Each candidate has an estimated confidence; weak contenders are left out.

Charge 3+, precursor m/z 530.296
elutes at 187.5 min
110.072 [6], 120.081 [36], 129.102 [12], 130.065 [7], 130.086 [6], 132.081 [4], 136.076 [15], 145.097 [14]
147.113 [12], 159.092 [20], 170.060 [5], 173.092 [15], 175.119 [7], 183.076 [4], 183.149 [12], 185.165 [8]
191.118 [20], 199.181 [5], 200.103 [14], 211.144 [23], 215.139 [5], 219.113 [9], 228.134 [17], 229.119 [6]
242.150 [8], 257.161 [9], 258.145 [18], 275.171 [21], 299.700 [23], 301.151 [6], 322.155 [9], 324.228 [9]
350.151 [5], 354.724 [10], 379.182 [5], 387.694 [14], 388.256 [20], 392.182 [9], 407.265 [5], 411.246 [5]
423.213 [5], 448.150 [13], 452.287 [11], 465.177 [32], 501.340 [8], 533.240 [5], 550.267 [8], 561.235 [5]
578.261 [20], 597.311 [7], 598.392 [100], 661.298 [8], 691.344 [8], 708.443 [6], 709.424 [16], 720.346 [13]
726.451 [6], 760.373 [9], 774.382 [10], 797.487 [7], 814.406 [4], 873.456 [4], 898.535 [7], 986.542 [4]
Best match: WYDLITAQPLIQK 99%
PTMs: none | Elemental formula: C76H117N17O20 | Share of listed intensity explained: 68% | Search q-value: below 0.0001 | Order not shown by the fragments: W1-Y2
Assignments:
598.39 → y5
465.18 → b3
211.14 → internal PL
299.70 → y5^2
275.17 → y2
388.26 → y3
159.09 → imm W
578.26 → b4
258.15 → y2-NH3
709.42 → y6-NH3
173.09 → internal TA
136.08 → imm Y
200.10 → internal AQ
145.10 → internal TA-CO
147.11 → y1
183.15 → internal PL-CO
129.10 → y1-H2O
452.29 → internal QPLI
774.38 → b6-H2O
257.16 → y2-H2O
324.23 → internal PLI
392.18 → internal YDL
322.16 → a2
242.15 → internal IQ
501.34 → y4
550.27 → a4
691.34 → b5
898.54 → y8
797.49 → y7
229.12 → internal DL
301.15 → internal TAQ
130.09 → y1-NH3
726.45 → y6
350.15 → b2
215.14 → internal IT

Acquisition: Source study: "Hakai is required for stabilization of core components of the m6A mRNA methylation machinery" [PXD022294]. The sample analysed here came from Drosophila melanogaster. Recorded for this sample: strain: S2R+; material: cells; genotype: control knockdown (lacZ dsRNA). Protease: trypsin. Acquisition: HCD on Q Exactive Plus.